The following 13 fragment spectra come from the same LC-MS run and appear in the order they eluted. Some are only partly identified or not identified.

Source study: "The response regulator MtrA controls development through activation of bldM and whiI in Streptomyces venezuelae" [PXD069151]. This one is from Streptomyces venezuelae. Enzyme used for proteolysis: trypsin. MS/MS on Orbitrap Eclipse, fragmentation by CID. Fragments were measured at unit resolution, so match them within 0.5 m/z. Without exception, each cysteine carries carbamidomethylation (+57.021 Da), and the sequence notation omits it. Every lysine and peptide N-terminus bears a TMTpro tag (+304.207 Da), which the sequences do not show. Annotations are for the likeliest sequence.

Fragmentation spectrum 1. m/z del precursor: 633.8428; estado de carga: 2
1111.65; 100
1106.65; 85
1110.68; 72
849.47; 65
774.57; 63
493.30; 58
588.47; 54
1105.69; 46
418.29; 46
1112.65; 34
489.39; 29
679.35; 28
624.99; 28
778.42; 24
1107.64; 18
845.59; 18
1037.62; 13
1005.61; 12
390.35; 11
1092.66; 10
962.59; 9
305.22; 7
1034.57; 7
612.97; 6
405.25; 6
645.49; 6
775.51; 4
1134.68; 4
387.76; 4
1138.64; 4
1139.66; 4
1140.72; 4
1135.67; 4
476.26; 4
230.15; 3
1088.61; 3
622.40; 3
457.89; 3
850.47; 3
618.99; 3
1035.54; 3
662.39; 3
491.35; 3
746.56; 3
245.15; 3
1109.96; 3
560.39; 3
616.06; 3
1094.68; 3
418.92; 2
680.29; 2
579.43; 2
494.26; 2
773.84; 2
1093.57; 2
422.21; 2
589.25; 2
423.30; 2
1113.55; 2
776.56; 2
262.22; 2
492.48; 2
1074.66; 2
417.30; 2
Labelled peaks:
- y2 +SR, 262.22
- y3 +C, 422.21
- y4 +A, 493.30
- y5 +E, 622.40
- y6 +G, 679.35
- y7 +V, 778.42
- y8 +A, 849.47
- b1 +L, 418.29
- b2 +A, 489.39
- b3 +V, 588.47
- b4 +G, 645.49
- b5 +E, 774.57
- b6 +A, 845.59
- b7 +C, 1005.61
- b8 +S, 1092.66
- y2-NH3, 245.15
- y3-NH3, 405.25
- y4-NH3, 476.26
- y6-NH3, 662.39
- b8-H2O, 1074.66
- a1, 390.35
- a3, 560.39
- a5, 746.56
- parent-H2O²⁺, 624.99
- y4+i, 494.26
- y6+i, 680.29
- b5+i, 775.51
- y8+i, 850.47
- b8+i, 1093.57
Call: LAVGEACSR
How sure: near certain, 99%
Modified residues: only the fixed ones | Calculated mass: 1265.6723 Da | Error: -1.0 ppm | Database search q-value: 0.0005

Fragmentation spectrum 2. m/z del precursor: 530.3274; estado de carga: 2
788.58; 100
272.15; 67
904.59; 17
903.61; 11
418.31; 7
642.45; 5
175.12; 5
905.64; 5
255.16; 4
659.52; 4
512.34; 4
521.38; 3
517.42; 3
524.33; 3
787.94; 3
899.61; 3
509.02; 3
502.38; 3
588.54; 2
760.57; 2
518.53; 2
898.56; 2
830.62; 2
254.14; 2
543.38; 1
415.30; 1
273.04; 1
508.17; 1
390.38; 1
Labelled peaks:
- y1 +R, 175.12
- y2 +P, 272.15
- y5 +AAE, 543.38
- y6 +V, 642.45
- b1 +I, 418.31
- b2 +V, 517.42
- b3 +A, 588.54
- b4 +A, 659.52
- b5 +E, 788.58
- y2-NH3, 255.16
- a1, 390.38
- a5, 760.57
- parent-H2O²⁺, 521.38
Call: IVAAEPR
How sure: very likely, 85%
Competing matches: LVAAEPR, long shot, 15%
Modified residues: only the fixed ones | Calculated mass: 1058.6409 Da | Error: -0.6 ppm | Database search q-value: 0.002

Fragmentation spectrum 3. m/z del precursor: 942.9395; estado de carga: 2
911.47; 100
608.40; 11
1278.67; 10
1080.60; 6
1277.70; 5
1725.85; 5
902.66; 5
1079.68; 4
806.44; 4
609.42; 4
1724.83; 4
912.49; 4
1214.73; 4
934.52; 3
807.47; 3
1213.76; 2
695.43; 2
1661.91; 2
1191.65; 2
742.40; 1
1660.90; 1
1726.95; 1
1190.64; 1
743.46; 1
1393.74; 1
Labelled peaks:
- y7, 806.44
- y11, 1190.64
- y12 +S, 1277.70
- b3 +GMD, 608.40
- b4 +S, 695.43
- b8, 1079.68
- b3+i, 609.42
Call: GMDSPTADIANM[Oxidation]GER
How sure: toss-up, 60%
Competing matches: anything else, toss-up, 40%

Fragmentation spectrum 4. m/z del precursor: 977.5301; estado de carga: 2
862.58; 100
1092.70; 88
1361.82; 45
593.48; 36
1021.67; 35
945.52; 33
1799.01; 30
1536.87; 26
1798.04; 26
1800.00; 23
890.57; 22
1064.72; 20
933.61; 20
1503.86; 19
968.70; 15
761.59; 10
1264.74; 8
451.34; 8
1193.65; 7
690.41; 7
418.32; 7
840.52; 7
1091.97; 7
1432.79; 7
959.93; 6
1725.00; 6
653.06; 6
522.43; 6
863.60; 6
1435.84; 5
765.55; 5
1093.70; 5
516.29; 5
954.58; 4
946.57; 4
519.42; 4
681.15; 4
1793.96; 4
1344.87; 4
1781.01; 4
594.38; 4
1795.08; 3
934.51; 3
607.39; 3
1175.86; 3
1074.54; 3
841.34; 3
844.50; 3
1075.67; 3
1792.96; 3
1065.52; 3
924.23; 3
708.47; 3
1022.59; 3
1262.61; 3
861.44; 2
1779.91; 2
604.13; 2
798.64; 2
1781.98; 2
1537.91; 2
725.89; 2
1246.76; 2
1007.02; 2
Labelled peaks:
- y1 +K, 451.34
- y2 +A, 522.43
- y3 +A, 593.48
- y4 +D, 708.47
- y5 +G, 765.55
- y6 +P, 862.58
- y7 +A, 933.61
- y8 +M, 1064.72
- y9 +E, 1193.65
- y10 +A, 1264.74
- y12 +GN, 1435.84
- y13 +T, 1536.87
- b1 +L, 418.32
- b2 +T, 519.42
- b5 +GNA, 761.59
- b6 +E, 890.57
- b7 +M, 1021.67
- b8 +A, 1092.70
- b11 +PGD, 1361.82
- b12 +A, 1432.79
- b13 +A, 1503.86
- y6-H2O, 844.50
- b8-H2O, 1074.54
- b11-NH3, 1344.87
- parent-H2O²⁺, 968.70
- y3+i, 594.38
- y6+i, 863.60
- y7+i, 934.51
- b7+i, 1022.59
- y8+i, 1065.52
- b8+i, 1093.70
- y13+i, 1537.91
Call: LTGNAEMAPGDAAK
How sure: near certain, 99%
Modified residues: only the fixed ones | Calculated mass: 1953.0487 Da | Error: -1.5 ppm | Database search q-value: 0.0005 | From protein: Large ribosomal subunit protein bL35 (rpmI, A0A5P2DFH6) | Residues: 44-57

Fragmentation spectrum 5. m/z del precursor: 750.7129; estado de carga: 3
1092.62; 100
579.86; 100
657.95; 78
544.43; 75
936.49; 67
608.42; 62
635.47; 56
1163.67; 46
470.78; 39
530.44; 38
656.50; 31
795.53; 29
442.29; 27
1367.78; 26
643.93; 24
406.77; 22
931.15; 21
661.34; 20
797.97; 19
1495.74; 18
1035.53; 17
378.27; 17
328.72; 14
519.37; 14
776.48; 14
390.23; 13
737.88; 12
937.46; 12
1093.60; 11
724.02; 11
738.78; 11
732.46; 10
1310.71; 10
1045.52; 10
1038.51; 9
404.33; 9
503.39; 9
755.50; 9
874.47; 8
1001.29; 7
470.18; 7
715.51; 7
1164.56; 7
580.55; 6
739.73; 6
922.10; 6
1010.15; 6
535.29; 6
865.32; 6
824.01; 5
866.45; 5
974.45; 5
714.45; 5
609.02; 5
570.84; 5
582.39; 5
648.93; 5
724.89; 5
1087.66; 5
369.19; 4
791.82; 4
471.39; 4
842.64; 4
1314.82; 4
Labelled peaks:
- y4, 390.23
- y5 +L, 503.39
- y7 +GT, 661.34
- y8 +D, 776.48
- y9 +C, 936.49
- y10 +V, 1035.53
- y11 +G, 1092.62
- y12 +A, 1163.67
- y12²⁺, 582.39
- y13 +F, 1310.71
- y14 +G, 1367.78
- y16 +GA, 1495.74
- y17²⁺ +V, 797.97
- b1 +V, 404.33
- b2 +D, 519.37
- b3²⁺ +H, 328.72
- b4 +V, 755.50
- b4²⁺, 378.27
- b5²⁺ +G, 406.77
- b6²⁺ +A, 442.29
- b7²⁺ +G, 470.78
- b8 +F, 1087.66
- b8²⁺, 544.43
- b9²⁺ +A, 579.86
- b10²⁺ +G, 608.42
- b11 +V, 1314.82
- b11²⁺, 657.95
- b12²⁺ +C, 737.88
- b13²⁺ +D, 795.53
- b14²⁺ +G, 824.01
- b15²⁺ +T, 874.47
- b16²⁺ +L, 931.15
- b17²⁺ +S, 974.45
- b18²⁺ +A, 1010.15
- b19²⁺ +G, 1038.51
- b11-H2O²⁺, 648.93
- b16-H2O²⁺, 922.10
- b18-H2O²⁺, 1001.29
- y9+i, 937.46
- y11+i, 1093.60
- y12+i, 1164.56
Call: VDHVGAGFAGVCDGTLSAGR
How sure: near certain, 99%
Modified residues: only the fixed ones | Calculated mass: 2249.1184 Da | Error: -0.7 ppm | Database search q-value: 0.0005 | From protein: Transferase (DEJ46_21635, A0A5P2ASW5) | Residues: 458-477

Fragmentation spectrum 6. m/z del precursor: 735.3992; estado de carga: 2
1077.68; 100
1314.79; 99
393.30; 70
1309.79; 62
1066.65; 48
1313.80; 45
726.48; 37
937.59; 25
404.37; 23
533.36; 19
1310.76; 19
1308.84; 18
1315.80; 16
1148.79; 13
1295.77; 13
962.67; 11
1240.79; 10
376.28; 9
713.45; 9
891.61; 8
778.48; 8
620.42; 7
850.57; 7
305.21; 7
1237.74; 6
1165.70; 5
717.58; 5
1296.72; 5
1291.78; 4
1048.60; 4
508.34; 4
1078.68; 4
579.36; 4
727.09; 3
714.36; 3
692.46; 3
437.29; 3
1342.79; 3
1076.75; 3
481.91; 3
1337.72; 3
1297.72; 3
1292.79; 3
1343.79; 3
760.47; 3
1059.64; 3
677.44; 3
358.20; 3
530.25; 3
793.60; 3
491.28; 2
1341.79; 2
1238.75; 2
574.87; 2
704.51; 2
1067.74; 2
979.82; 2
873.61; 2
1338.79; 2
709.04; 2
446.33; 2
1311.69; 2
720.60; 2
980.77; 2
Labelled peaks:
- y3 +AFR, 393.30
- y4 +D, 508.34
- y5 +A, 579.36
- y6 +L, 692.46
- y7 +T, 793.60
- y8 +G, 850.57
- y9 +S, 937.59
- y10 +E, 1066.65
- b1 +V, 404.37
- b2 +E, 533.36
- b3 +S, 620.42
- b4 +G, 677.44
- b5 +T, 778.48
- b6 +L, 891.61
- b7 +A, 962.67
- b8 +D, 1077.68
- b9 +A, 1148.79
- b10 +F, 1295.77
- y2-NH3, 305.21
- y4-NH3, 491.28
- y10-H2O, 1048.60
- b5-H2O, 760.47
- b6-H2O, 873.61
- b8-H2O, 1059.64
- a1 or y3-NH3, 376.28
- parent-H2O²⁺, 726.48
- y10+i, 1067.74
- b8+i, 1078.68
- b10+i, 1296.72
Call: VESGTLADAFR
How sure: near certain, 99%
Modified residues: only the fixed ones | Calculated mass: 1468.7846 Da | Error: -0.5 ppm | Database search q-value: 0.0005 | From protein: phospholipase C (DEJ46_11670, A0A5P2AN10) | Residues: 317-327

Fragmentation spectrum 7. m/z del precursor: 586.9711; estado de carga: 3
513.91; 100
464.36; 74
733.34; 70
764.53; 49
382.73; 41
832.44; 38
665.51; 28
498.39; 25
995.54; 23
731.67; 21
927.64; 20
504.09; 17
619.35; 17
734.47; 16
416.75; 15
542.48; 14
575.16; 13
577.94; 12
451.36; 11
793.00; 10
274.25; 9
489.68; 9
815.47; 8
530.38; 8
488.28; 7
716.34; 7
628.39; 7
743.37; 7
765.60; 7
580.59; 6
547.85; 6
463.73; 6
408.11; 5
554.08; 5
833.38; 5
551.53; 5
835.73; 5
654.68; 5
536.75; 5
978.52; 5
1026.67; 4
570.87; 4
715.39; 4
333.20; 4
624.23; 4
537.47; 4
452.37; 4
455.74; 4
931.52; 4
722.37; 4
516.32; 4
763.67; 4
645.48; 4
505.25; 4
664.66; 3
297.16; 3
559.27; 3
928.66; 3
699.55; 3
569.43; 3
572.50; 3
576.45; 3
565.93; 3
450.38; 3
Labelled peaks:
- y2 +VR, 274.25
- y5 +DDD, 619.35
- y6 +N, 733.34
- y7 +V, 832.44
- y7²⁺, 416.75
- y8 +Y, 995.54
- y8²⁺, 498.39
- y9²⁺ +V, 547.85
- b2 +FV, 551.53
- b3 +N, 665.51
- b4 +V, 764.53
- b4²⁺, 382.73
- b5 +Y, 927.64
- b5²⁺, 464.36
- b6 +V, 1026.67
- b6²⁺, 513.91
- b7²⁺ +N, 570.87
- b8²⁺ +D, 628.39
- b11²⁺ +DDV, 793.00
- y6-H2O, 715.39
- y8-NH3, 978.52
- y6+i, 734.47
- b4+i, 765.60
- y7+i, 833.38
- b5+i, 928.66
Call: FVNVYVNDDDVR
How sure: near certain, 99%
Modified residues: only the fixed ones | Calculated mass: 1757.8909 Da | Error: +0.3 ppm | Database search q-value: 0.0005

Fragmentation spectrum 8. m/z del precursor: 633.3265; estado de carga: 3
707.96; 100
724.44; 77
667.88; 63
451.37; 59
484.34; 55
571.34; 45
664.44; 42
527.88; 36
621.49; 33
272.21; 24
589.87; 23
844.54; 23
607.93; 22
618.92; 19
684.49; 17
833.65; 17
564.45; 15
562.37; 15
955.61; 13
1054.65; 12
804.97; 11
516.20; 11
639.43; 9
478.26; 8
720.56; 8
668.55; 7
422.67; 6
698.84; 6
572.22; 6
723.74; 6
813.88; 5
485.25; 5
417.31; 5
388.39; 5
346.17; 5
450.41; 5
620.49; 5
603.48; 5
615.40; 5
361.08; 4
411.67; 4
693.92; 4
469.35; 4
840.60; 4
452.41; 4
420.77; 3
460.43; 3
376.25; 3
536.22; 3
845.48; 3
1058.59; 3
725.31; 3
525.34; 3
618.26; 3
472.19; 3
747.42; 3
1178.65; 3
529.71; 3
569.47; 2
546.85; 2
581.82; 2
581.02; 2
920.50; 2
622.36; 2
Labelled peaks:
- y2 +PR, 272.21
- y4 +PD, 484.34
- y5 +S, 571.34
- y6 +L, 684.49
- y7 +C, 844.54
- y9 +DV, 1058.59
- b3 +YLS, 668.55
- b5 +TA, 840.60
- b6 +D, 955.61
- b7 +V, 1054.65
- b7²⁺, 527.88
- b8²⁺ +C, 607.93
- b9²⁺ +L, 664.44
- b10²⁺ +S, 707.96
- b2-NH3, 564.45
- b11-H2O²⁺, 747.42
- b12-H2O²⁺, 804.97
- y4+i, 485.25
- y5+i, 572.22
- y7+i, 845.48
Call: YLSTADVCLSPDPR
How sure: near certain, 99%
Modified residues: only the fixed ones | Calculated mass: 1896.9576 Da | Error: +0.0 ppm | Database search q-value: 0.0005

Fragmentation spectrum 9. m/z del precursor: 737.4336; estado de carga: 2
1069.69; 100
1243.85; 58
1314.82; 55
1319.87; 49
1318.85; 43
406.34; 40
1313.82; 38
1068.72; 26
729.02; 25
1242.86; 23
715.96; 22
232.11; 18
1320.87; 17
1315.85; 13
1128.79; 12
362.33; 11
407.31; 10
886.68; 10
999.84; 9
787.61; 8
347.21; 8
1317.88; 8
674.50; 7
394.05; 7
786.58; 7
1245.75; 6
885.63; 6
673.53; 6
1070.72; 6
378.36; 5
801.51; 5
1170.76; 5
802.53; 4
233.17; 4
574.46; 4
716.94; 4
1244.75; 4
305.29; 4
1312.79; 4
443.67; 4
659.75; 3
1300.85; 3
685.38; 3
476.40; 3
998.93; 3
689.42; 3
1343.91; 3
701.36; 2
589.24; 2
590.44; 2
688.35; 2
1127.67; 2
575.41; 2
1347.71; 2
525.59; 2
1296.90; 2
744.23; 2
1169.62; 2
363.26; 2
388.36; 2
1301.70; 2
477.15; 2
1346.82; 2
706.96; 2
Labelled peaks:
- y2 +GR, 232.11
- y3 +D, 347.21
- y4 +E, 476.40
- y5 +L, 589.24
- y6 +V, 688.35
- y7 +L, 801.51
- y10 +PAV, 1068.72
- b1 +T, 406.34
- b3 +PA, 574.46
- b4 +V, 673.53
- b5 +L, 786.58
- b6 +V, 885.63
- b8 +LE, 1127.67
- b9 +D, 1242.86
- a1, 378.36
- b1+i, 407.31
Call: TPAVLVLEDGR
How sure: near certain, 99%
Modified residues: only the fixed ones | Calculated mass: 1472.8523 Da | Error: +0.2 ppm | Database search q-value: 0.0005 | From protein: Carbamoyl phosphate synthase small chain (carA, A0A5P2AYJ3) | Residues: 11-21

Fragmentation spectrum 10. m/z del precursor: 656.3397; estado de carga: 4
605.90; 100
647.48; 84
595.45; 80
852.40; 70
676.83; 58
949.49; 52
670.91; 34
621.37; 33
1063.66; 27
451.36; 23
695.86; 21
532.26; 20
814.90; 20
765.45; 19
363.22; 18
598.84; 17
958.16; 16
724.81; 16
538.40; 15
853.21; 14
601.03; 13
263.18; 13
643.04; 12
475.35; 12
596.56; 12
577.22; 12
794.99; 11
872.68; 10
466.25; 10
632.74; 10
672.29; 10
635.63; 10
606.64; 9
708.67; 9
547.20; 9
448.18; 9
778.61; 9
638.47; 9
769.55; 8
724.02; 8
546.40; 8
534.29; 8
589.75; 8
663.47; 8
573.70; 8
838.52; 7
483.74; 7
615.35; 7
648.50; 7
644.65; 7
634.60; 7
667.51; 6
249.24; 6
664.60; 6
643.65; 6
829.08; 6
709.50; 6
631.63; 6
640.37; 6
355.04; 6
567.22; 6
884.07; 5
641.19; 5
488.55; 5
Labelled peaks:
- y1 +K, 451.36
- y2 +S, 538.40
- y3 +G, 595.45
- y4 +I, 708.67
- y9²⁺, 640.37
- y11²⁺ +M[Oxidation]E, 778.61
- y12²⁺ +T, 829.08
- b2 +AV, 475.35
- b3 +A, 546.40
- b5 +YE, 838.52
- b10²⁺, 672.29
- b11²⁺ +W, 765.45
- b12²⁺ +V, 814.90
- b13²⁺ +D, 872.68
- b15²⁺ +GN, 958.16
- y11-H2O²⁺, 769.55
- y14-H2O²⁺, 884.07
- b9-H2O²⁺, 598.84
- b10-H2O²⁺, 663.47
- y3+i, 596.56
Call: AVAYEGATM[Oxidation]EWVDGNIGSK
How sure: near certain, 98%
Modified residues: oxidation on M9 | Calculated mass: 2621.3292 Da | Error: +0.2 ppm | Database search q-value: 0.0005 | From protein: Fe-S cluster assembly protein SufB (sufB, A0A5P2AX96) | Residues: 282-300

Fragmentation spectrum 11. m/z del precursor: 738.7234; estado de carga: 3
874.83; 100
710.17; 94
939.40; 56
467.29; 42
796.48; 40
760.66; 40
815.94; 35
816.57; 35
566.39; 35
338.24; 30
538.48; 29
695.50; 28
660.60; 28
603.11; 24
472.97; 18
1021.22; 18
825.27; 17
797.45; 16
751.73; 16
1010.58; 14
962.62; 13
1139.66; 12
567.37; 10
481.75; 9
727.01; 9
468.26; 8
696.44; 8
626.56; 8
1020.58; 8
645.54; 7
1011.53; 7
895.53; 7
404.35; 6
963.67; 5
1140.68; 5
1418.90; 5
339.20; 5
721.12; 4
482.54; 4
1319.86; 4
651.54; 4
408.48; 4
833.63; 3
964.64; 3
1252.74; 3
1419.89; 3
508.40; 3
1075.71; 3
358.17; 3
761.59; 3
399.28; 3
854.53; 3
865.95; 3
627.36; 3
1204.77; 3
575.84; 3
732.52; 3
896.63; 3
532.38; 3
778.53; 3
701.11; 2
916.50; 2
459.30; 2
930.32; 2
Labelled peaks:
- y2 +YR, 338.24
- y3 +E, 467.29
- y4 +V, 566.39
- y5 +E, 695.50
- y6 +T, 796.48
- y7 +V, 895.53
- y8 +D, 1010.58
- y9 +E, 1139.66
- y10 +L, 1252.74
- b1 +V, 404.35
- b3 +AG, 532.38
- b4 +L, 645.54
- b5 +S, 732.52
- b6 +T, 833.63
- b7 +E, 962.62
- b8 +L, 1075.71
- b8²⁺, 538.48
- b9 +E, 1204.77
- b9²⁺, 603.11
- b10 +D, 1319.86
- b10²⁺, 660.60
- b11 +V, 1418.90
- b11²⁺, 710.17
- b12²⁺ +T, 760.66
- b13²⁺ +E, 825.27
- b14²⁺ +V, 874.83
- b15²⁺ +E, 939.40
- b16²⁺ +Y, 1020.58
- y6-H2O, 778.53
- b10-H2O²⁺, 651.54
- b11-H2O²⁺, 701.11
- b12-H2O²⁺, 751.73
- b13-H2O²⁺, 815.94
- y3+i, 468.26
- y4+i, 567.37
- y5+i, 696.44
- y6+i, 797.45
- y7+i, 896.63
- b7+i, 963.67
- y8+i, 1011.53
- y9+i, 1140.68
- b11+i, 1419.89
Call: VAGLSTELEDVTEVEYR
How sure: near certain, 99%
Modified residues: only the fixed ones | Calculated mass: 2213.1388 Da | Error: +4.3 ppm | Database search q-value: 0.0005 | From protein: GTPase HflX (hflX, A0A5P2DUW6) | Residues: 62-78

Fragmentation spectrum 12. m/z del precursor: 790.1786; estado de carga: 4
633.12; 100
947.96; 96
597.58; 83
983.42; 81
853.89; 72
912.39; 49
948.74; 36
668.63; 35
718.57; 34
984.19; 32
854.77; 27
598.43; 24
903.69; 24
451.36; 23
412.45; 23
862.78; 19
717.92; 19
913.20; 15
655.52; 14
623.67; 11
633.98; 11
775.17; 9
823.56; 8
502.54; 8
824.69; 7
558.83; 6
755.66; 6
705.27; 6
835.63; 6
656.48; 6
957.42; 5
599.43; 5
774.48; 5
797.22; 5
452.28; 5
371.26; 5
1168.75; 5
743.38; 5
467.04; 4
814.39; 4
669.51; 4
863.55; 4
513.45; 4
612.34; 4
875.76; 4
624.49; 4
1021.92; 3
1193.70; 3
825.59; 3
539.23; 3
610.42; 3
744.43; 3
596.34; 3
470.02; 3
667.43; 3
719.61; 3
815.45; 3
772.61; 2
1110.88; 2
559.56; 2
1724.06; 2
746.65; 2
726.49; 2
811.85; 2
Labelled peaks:
- y1 +K, 451.36
- y3 +GF, 655.52
- y4 +A, 726.49
- y5 +P, 823.56
- y5²⁺, 412.45
- y6²⁺ +D, 470.02
- y7²⁺ +S, 513.45
- y9 +PA, 1193.70
- y9²⁺, 597.58
- y10²⁺ +A, 633.12
- y11²⁺ +A, 668.63
- y12²⁺ +V, 717.92
- y13²⁺ +I, 774.48
- y17²⁺, 1021.92
- b10²⁺, 623.67
- b14, 1724.06
- b14²⁺, 862.78
- b15²⁺ +V, 912.39
- b16²⁺ +A, 947.96
- b17²⁺ +A, 983.42
- b20²⁺ +PAS, 1110.88
- b14-H2O²⁺, 853.89
- y1+i, 452.28
- y3+i, 656.48
Call: GALEEAGALEYTTIVAAPASDPAGFK
How sure: near certain, 99%
Modified residues: only the fixed ones | Calculated mass: 3156.6840 Da | Error: +0.4 ppm | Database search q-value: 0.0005 | From protein: ATP synthase subunit alpha (atpA, A0A5P2ANE4) | Residues: 222-247

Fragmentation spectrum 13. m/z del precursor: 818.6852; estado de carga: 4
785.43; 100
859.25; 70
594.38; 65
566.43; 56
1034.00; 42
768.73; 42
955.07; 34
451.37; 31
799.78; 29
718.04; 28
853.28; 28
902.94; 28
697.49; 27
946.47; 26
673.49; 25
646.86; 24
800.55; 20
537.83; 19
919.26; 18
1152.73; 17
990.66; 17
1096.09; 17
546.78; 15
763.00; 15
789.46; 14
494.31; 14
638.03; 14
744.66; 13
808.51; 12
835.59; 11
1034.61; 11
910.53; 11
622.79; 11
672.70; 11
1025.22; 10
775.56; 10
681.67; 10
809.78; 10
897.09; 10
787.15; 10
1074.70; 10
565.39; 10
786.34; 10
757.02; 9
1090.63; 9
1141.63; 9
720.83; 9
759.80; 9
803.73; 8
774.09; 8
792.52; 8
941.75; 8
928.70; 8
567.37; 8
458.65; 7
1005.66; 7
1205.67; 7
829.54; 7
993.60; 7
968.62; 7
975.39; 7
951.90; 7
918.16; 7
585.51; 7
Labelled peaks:
- y1 +K, 451.37
- y2 +D, 566.43
- y3 +M, 697.49
- y4 +A, 768.73
- y6 +AE, 968.62
- y15²⁺, 955.07
- y16²⁺ +A, 990.66
- y17²⁺ +S, 1034.00
- y18²⁺ +I, 1090.63
- b7, 1005.66
- b9 +SI, 1205.67
- b13²⁺, 775.56
- b17²⁺, 975.39
- b19²⁺ +EL, 1096.09
- b20²⁺ +I, 1152.73
- b8-H2O, 1074.70
- y2+i, 567.37
Call: EQIASTASISAADTQIGELIAEAMDK
How sure: very likely, 90%
Modified residues: only the fixed ones | Calculated mass: 3270.7150 Da | Error: -1.0 ppm | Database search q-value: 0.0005 | From protein: Chaperonin GroEL (groL, A0A5P2AT64) | Residues: 141-166